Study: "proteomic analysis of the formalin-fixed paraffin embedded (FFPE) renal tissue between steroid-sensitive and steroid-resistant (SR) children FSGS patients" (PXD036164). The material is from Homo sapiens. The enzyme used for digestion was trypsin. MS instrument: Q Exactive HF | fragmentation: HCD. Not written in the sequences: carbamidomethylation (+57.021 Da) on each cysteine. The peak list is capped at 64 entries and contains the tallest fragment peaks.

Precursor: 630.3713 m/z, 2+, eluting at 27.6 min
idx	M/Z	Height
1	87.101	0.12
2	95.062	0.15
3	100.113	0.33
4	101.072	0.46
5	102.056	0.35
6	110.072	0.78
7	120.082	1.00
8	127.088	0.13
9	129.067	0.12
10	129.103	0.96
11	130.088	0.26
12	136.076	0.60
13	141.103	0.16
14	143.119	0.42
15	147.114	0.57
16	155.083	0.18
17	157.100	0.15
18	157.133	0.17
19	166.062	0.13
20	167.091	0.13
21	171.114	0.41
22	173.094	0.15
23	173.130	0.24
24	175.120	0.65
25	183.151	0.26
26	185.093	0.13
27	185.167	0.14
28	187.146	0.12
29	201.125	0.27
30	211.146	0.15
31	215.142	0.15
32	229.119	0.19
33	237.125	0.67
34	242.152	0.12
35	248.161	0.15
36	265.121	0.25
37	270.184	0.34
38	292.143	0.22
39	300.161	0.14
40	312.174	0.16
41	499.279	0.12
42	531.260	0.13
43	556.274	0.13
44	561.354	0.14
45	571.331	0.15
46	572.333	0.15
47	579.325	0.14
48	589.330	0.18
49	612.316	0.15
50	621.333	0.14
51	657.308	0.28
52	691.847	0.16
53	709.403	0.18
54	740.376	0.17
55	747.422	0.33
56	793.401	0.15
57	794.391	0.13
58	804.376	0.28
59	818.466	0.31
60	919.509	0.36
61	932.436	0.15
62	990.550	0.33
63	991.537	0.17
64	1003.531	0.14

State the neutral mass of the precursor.
That works out to 1258.728 Da: (m/z − 1.00728) × 2.

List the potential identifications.
IGVATAADTLVTK, high, 99%

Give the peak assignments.
y1-H2O+ = 129.103, y1-NH3+ = 130.088, a2+ = 143.119, y1+ = 147.114, b2+ = 171.114, y2+ = 248.161, b3+ = 270.184, y5+ = 561.354, y7+ = 747.422, y8+ = 818.466, y9+ = 919.509, y10+ = 990.550

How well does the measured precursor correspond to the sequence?
Error +11.7 ppm vs. calculated m/z 630.3639.

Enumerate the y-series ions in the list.
y1, y2, y5, y7, y8, y9 and y10.

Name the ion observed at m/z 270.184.
Identity of m/z 270.184: b3+ - the first 3 residues (IGV), charge 1+.

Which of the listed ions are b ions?
b2 and b3.